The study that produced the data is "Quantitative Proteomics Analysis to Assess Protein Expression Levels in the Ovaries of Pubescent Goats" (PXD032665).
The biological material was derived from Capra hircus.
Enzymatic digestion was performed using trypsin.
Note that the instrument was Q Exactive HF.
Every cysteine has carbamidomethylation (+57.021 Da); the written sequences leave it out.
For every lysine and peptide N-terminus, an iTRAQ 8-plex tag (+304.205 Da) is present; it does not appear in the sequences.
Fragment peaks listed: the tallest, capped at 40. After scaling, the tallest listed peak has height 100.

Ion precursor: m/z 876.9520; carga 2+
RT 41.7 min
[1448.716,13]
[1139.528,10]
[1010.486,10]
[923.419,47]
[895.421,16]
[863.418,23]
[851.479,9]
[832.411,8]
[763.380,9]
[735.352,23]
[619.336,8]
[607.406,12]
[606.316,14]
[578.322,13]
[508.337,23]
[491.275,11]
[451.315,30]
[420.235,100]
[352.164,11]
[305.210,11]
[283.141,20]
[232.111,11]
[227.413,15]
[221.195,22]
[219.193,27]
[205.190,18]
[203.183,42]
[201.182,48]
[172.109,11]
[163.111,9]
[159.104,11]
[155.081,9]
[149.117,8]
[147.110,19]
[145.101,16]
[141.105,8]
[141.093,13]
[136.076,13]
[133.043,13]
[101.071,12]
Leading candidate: DWEQFEYK (0.99)
Theoretical neutral mass: 1751.8980 Da
Explained intensity: 35%
Bond coverage: 7 of 7
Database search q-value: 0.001
Neutral mass: 1751.889 Da
Residues the ladder does not order: none
Fragment annotation: 101.071 -> imm(Q), 136.076 -> imm(Y), 305.210 -> cleaved tag, 420.235 -> b1, 451.315 -> y1, 578.322 -> a2, 606.316 -> b2, 735.352 -> b3, 863.418 -> b4, 1010.486 -> b5, 1139.528 -> b6